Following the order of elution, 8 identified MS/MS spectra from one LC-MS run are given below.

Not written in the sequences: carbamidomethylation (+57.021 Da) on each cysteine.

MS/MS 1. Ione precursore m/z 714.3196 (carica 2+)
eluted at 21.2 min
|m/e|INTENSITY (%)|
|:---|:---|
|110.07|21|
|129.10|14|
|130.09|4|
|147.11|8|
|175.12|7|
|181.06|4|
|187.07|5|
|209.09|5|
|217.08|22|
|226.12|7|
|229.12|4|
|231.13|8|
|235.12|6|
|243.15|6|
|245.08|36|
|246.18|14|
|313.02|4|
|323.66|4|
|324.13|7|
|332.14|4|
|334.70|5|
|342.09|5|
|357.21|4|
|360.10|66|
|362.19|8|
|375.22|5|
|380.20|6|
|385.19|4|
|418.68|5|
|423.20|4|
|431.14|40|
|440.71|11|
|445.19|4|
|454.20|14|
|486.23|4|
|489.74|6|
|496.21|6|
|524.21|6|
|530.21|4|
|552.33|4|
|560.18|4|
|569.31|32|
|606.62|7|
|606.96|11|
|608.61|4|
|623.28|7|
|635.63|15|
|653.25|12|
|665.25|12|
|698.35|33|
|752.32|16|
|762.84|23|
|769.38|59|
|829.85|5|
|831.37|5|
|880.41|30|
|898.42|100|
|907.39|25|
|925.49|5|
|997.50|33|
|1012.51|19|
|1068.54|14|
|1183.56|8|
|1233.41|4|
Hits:
1. DEDAVEAEGHEVK - 99%
Neutral mass: 1426.625 Da
Assigned peaks: 110.07: H immonium, 129.10: y1-H2O, 130.09: y1-NH3, 147.11: y1, 187.07: internal DA, 217.08: a2, 229.12: internal VE, 245.08: b2, 246.18: y2, 324.13: internal EGH, 342.09: b3-H2O, 357.21: y3-H2O, 360.10: b3, 375.22: y3, 385.19: y7++, 423.20: internal GHEV, 431.14: b4, 440.71: y8-H2O++, 530.21: b5, 569.31: y5, 698.35: y6, 769.38: y7, 880.41: y8-H2O, 898.42: y8, 997.50: y9, 1068.54: y10, 1183.56: y11

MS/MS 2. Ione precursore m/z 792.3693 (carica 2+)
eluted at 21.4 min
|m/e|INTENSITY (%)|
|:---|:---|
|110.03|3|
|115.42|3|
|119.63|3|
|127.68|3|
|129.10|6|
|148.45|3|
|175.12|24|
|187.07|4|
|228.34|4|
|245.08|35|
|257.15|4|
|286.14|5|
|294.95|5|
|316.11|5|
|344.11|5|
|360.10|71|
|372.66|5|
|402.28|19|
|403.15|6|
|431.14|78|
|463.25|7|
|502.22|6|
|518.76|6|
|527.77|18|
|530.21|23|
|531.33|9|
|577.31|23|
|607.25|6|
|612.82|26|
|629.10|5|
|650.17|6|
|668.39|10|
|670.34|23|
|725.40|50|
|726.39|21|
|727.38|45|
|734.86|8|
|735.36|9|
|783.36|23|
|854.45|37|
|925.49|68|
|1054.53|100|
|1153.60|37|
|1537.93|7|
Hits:
1. DEDAVEAEGHEVKR - 99%
Neutral mass: 1582.724 Da
Assigned peaks: 175.12: y1, 187.07: internal DA, 245.08: b2, 316.11: internal EDA, 360.10: b3, 402.28: y3, 403.15: a4, 431.14: b4, 463.25: y8++, 502.22: a5, 518.76: y9-H2O++, 527.77: y9++, 530.21: b5, 531.33: y4, 577.31: y10++, 612.82: y11++, 668.39: y5, 670.34: y12++, 725.40: y6, 734.86: y13++, 735.36: y13++ isotope, 783.36: prec-H2O++, 854.45: y7, 925.49: y8, 1054.53: y9, 1153.60: y10

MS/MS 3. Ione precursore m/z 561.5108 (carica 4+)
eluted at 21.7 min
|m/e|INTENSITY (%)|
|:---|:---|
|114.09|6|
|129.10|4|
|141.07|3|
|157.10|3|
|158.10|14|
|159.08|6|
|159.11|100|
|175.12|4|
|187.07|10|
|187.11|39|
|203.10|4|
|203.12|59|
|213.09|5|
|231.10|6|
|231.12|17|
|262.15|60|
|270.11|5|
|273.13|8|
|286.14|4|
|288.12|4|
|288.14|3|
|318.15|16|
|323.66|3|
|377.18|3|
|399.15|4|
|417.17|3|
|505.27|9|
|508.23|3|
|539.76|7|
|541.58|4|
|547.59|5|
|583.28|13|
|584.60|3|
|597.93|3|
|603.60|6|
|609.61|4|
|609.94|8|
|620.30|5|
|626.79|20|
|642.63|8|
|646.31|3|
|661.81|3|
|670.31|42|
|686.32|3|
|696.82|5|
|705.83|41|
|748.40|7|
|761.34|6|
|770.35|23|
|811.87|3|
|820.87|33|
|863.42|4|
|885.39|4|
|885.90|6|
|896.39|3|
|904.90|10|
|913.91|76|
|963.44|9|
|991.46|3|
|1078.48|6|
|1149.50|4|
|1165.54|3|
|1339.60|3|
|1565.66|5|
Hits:
1. SVMVGETEASSSSQDKDKDSR - 99%
Neutral mass: 2242.014 Da
Assigned peaks: 129.10: internal VG-CO, 141.07: internal AS-H2O, 157.10: internal VG, 159.08: internal AS, 159.11: a2, 175.12: y1, 187.07: internal GE, 187.11: b2, 203.10: internal ET-CO, 203.12: internal VM-CO, 213.09: internal ET-H2O, 231.10: internal ET, 231.12: internal VM, 262.15: y2, 270.11: internal GET-H2O, 286.14: internal VGE, 288.12: internal GET, 318.15: b3, 377.18: y3, 505.27: y4, 539.76: y9++, 547.59: y15+++, 583.28: y10++, 609.61: y17+++, 609.94: y17+++ isotope, 620.30: y5, 626.79: y11++, 642.63: y18+++, 670.31: y12++, 686.32: y19+++, 696.82: y13-H2O++, 705.83: y13++, 748.40: y6, 761.34: y14-H2O++, 770.35: y14++, 811.87: y15-H2O++, 820.87: y15++, 863.42: y7, 885.39: y16++, 885.90: y16++ isotope, 904.90: y17-H2O++, 913.91: y17++, 963.44: y18++, 1078.48: b11, 1165.54: y10

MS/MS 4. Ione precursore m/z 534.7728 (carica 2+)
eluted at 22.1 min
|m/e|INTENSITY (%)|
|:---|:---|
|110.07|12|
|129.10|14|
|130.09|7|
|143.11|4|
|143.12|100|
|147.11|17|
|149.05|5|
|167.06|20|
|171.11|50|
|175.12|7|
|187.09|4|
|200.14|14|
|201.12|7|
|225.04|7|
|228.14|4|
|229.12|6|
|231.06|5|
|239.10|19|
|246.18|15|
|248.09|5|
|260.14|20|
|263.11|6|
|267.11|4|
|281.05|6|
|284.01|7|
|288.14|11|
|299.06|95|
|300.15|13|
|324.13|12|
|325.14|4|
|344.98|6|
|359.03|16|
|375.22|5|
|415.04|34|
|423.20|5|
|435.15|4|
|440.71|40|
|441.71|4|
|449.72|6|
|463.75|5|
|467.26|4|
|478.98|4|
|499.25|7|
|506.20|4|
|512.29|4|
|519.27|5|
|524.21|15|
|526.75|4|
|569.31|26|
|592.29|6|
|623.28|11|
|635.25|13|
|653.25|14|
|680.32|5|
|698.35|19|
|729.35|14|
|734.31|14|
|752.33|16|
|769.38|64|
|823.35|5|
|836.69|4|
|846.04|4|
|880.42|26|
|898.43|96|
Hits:
1. AVEAEGHEVK - 99%
Neutral mass: 1067.531 Da
Assigned peaks: 110.07: H immonium, 129.10: y1-H2O, 130.09: y1-NH3, 143.12: a2, 147.11: y1, 171.11: b2, 201.12: internal VE-CO, 229.12: internal VE, 246.18: y2, 267.11: internal HE, 300.15: b3, 324.13: internal EGH, 375.22: y3, 423.20: internal GHEV, 440.71: y8-H2O++, 449.72: y8++, 499.25: y9++, 512.29: y4, 569.31: y5, 698.35: y6, 769.38: y7, 823.35: b8, 880.42: y8-H2O, 898.43: y8

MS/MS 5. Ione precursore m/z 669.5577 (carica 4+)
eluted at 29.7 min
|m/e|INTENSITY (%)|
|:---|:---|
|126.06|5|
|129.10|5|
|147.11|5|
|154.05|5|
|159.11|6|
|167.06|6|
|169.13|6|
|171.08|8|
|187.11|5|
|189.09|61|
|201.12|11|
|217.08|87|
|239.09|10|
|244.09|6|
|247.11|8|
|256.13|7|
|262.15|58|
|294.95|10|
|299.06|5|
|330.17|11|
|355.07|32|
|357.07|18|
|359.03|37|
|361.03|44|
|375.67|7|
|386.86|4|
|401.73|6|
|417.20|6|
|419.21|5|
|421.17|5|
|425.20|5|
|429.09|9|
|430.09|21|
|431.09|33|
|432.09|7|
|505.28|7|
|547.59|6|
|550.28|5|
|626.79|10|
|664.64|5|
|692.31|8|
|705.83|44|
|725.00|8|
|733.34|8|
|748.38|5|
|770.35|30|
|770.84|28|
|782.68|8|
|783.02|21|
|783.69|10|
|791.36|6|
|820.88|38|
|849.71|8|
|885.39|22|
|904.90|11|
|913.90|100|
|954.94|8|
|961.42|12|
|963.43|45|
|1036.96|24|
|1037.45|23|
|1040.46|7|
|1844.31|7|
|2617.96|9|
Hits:
1. SEISSVM[Oxidation]VGETEASSSSQDKDKDSR - 99%
Neutral mass: 2674.202 Da
Assigned peaks: 159.11: internal SV-CO, 187.11: internal SV, 189.09: a2, 201.12: internal IS, 217.08: b2, 244.09: internal QD, 247.11: internal VM[Oxidation], 262.15: y2, 330.17: b3, 417.20: b4, 505.28: y4, 547.59: y15+++, 626.79: y11++, 705.83: y13++, 770.35: y14++, 782.68: y22+++, 783.02: y22+++ isotope, 820.88: y15++, 885.39: y16++, 904.90: y17-H2O++, 913.90: y17++, 954.94: y18-NH3++, 963.43: y18++, 1036.96: y19++

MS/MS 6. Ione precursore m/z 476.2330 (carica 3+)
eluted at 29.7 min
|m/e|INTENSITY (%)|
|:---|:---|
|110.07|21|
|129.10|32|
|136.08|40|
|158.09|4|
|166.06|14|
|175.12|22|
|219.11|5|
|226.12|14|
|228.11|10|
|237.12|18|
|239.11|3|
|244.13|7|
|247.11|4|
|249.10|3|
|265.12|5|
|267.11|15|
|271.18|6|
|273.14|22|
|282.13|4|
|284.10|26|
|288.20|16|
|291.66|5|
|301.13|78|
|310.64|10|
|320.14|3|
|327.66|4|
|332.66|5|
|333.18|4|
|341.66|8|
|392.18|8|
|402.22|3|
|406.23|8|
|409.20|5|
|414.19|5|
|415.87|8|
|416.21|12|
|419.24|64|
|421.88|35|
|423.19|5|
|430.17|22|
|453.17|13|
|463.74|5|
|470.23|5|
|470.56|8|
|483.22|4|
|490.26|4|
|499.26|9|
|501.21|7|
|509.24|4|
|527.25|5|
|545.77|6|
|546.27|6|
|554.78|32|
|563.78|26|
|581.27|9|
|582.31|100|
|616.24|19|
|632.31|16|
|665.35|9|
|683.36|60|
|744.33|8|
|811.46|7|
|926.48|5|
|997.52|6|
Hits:
1. YHEADKTYMLR - 99%
Neutral mass: 1425.677 Da
Assigned peaks: 110.07: H immonium, 136.08: Y immonium, 158.09: y1-NH3, 175.12: y1, 237.12: internal TY-CO, 239.11: internal HE-CO, 244.13: internal DK, 247.11: internal TY-H2O, 249.10: internal HE-H2O, 265.12: internal TY, 267.11: internal HE, 271.18: y2-NH3, 273.14: a2, 288.20: y2, 291.66: y4++, 301.13: b2, 333.18: y5-H2O++, 402.22: y3-NH3, 406.23: y6++, 414.19: b7-H2O++, 419.24: y3, 421.88: y10+++, 423.19: b7++, 430.17: b3, 453.17: internal HEAD, 463.74: y7++, 470.23: prec-H2O+++, 470.56: prec-NH3+++, 490.26: y8-H2O++, 499.26: y8++, 501.21: b4, 554.78: y9-H2O++, 563.78: y9++, 582.31: y4, 616.24: b5, 632.31: y10++, 665.35: y5-H2O, 683.36: y5, 744.33: b6, 811.46: y6, 926.48: y7, 997.52: y8

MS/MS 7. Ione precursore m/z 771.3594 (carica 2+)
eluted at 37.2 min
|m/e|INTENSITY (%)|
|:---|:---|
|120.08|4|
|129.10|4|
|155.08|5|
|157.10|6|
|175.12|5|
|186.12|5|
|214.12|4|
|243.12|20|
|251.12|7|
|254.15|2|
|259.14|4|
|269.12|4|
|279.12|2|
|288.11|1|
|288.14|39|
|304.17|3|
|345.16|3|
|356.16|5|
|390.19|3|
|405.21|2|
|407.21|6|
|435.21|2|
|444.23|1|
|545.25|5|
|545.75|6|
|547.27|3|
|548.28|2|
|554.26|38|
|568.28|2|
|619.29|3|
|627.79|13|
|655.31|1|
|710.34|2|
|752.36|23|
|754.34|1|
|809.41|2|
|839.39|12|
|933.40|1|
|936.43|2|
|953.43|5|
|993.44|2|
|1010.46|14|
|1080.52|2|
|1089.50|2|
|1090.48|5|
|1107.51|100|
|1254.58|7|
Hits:
1. GVMFPGNSPSYTER - 99%
Neutral mass: 1540.704 Da
Assigned peaks: 120.08: F immonium, 129.10: a2, 155.08: internal PG, 157.10: b2, 175.12: y1, 269.12: internal PGN, 288.14: b3, 304.17: y2, 356.16: internal PGNS, 405.21: y3, 407.21: a4, 435.21: b4, 545.25: y10-H2O++, 545.75: y10-NH3++, 554.26: y10++, 568.28: y4, 619.29: y11-NH3++, 627.79: y11++, 655.31: y5, 752.36: y6, 839.39: y7, 953.43: y8, 993.44: y9-NH3, 1010.46: y9, 1089.50: y10-H2O, 1090.48: y10-NH3, 1107.51: y10, 1254.58: y11

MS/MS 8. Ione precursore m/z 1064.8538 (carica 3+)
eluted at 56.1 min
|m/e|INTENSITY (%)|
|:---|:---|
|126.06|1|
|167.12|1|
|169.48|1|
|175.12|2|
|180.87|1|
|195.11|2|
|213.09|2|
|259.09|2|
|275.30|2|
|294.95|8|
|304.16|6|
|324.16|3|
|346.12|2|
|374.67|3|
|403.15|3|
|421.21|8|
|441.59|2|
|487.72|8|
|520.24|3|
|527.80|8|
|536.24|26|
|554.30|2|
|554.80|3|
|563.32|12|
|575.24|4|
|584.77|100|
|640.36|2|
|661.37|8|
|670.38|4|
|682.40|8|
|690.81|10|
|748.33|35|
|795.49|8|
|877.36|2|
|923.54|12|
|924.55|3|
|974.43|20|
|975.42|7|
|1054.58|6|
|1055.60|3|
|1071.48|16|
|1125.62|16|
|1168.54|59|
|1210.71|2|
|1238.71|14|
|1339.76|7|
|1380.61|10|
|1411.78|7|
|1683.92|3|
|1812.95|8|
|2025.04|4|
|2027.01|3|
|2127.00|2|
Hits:
1. RNLQGLLQMAITAGSEEPDPPPEPMSEER - 99%
Neutral mass: 3191.540 Da
Assigned peaks: 167.12: internal PP-CO, 175.12: y1, 195.11: internal PP, 213.09: internal PD, 259.09: internal EE, 304.16: y2, 324.16: internal PPE, 346.12: internal SEE, 374.67: y6++, 403.15: internal GSEE, 421.21: internal PPPE, 487.72: y8++, 520.24: y4, 527.80: b9++, 536.24: y9++, 554.30: b10-H2O++, 554.80: b10-NH3++, 563.32: b10++, 584.77: y10++, 661.37: b12-H2O++, 670.38: b12++, 682.40: b6, 690.81: y12++, 748.33: y6, 795.49: b7, 877.36: y7, 923.54: b8, 974.43: y8, 1054.58: b9, 1071.48: y9, 1125.62: b10, 1168.54: y10, 1210.71: a11, 1238.71: b11, 1339.76: b12, 1380.61: y12, 1812.95: b17, 2025.04: b19

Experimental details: The sample comes from Homo sapiens. Acquired with HCD fragmentation.